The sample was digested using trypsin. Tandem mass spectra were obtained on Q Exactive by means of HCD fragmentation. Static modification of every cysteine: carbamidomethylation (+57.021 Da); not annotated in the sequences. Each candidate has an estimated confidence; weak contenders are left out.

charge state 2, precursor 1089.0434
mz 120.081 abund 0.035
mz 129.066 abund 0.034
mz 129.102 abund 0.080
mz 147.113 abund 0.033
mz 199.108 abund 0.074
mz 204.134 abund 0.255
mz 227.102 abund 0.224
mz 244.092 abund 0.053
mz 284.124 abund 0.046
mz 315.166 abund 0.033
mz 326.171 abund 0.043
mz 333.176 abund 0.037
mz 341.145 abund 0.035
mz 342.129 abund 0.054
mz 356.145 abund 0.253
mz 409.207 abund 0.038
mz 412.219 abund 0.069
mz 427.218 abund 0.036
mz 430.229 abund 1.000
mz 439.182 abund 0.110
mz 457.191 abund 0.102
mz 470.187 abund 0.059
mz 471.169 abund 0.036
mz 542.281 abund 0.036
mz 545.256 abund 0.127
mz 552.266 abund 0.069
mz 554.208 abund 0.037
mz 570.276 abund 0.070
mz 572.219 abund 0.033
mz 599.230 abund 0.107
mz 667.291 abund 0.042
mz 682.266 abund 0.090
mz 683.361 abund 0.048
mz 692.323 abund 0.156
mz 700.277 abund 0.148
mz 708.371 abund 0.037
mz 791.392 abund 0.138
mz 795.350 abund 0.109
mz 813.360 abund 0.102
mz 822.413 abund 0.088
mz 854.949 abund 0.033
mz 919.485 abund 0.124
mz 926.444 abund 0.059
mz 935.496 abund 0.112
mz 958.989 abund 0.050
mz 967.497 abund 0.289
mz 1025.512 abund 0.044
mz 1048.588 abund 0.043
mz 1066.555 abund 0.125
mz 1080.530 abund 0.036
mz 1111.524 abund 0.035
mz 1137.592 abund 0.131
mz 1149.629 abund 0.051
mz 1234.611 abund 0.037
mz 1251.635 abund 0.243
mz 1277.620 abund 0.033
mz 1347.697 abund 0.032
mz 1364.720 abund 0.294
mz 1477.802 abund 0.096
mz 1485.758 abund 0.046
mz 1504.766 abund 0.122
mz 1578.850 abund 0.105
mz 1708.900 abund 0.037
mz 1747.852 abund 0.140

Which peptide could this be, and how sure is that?
GADPEETILNAFKVFDPEGK 99%

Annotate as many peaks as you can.
immonium F 120.081, b(2) 129.066, y(1)-H2O 129.102, y(1) 147.113, int PE-CO 199.108, y(2) 204.134, int PE 227.102, b(3) 244.092, int ADP 284.124, y(3)-H2O 315.166, y(3) 333.176, b(4) 341.145, int DPE 342.129, int PEE 356.145, y(4)-H2O 412.219, y(4) 430.229, int PEET 457.191, b(5) 470.187, int DPEE 471.169, y(5) 545.256, int PEETI 570.276, b(6) 599.230, b(7)-H2O 682.266, int PEETIL 683.361, y(6) 692.323, b(7) 700.277, y(7) 791.392, b(8)-H2O 795.350, b(8) 813.360, y(8) 919.485, b(9) 926.444, y(17)-NH3^2 958.989, y(17)^2 967.497, y(9) 1066.555, precursor-NH3^2 1080.530, b(11) 1111.524, y(10) 1137.592, y(11)-NH3 1234.611, y(11) 1251.635, y(12)-NH3 1347.697, y(12) 1364.720, y(13) 1477.802, b(14) 1485.758, y(14) 1578.850, b(16) 1747.852

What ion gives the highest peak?
The ion y(4) accounts for m/z 430.229: the last 4 residues (PEGK), charge 1+.